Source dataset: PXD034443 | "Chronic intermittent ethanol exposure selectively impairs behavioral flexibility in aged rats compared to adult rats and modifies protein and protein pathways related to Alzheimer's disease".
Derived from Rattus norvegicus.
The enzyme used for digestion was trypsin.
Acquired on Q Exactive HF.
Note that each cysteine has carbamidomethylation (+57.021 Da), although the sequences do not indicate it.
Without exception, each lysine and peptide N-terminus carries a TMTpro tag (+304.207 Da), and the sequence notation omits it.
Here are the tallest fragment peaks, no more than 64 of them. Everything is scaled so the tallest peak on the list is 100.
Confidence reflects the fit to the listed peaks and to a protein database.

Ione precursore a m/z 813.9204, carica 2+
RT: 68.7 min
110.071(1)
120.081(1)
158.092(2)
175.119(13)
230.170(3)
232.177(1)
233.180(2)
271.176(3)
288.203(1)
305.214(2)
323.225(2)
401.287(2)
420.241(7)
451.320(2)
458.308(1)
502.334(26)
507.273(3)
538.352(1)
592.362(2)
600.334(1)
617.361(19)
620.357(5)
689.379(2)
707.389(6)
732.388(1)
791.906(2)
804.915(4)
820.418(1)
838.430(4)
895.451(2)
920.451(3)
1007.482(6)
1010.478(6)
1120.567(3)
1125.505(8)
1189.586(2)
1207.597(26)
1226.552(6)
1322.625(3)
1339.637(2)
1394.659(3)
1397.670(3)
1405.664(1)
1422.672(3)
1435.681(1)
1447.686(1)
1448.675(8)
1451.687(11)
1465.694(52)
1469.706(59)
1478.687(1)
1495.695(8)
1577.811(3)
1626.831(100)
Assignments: 175.12 (y1), 288.20 (y2), 401.29 (y3), 502.33 (y4), 617.36 (y5), 732.39 (y6), 920.45 (y8), 1007.48 (y9), 1120.57 (y10), 1207.60 (y11), 420.24 (b1), 507.27 (b2), 620.36 (b3), 707.39 (b4), 838.43 (b5), 895.45 (b6), 1010.48 (b7), 1125.51 (b8), 1226.55 (b9), 1339.64 (b10), 158.09 (y1-NH3), 271.18 (y2-NH3), 600.33 (y5-NH3), 1189.59 (y11-H2O), 689.38 (b4-H2O), 820.42 (b5-H2O), 592.36 (a3), 804.92 (precursor-H2O(2+)), 1626.83 (precursor), 305.21 (tag ion)
Peptide matches:
1. DSLSMGDDTLLR: 0.99
Chemical formula: C61[13C]7H116N16[15N]2O25S
Calculated mass: 1625.8255 Da
Matched intensity: 61%
Cleavages seen: 11 of 11
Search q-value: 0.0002
Protein match: Receptor-type tyrosine-protein phosphatase N2 (Ptprn2, Q63475)
Taxon: Rattus norvegicus
Measured neutral mass: 1625.826 Da
Residues the ladder does not order: none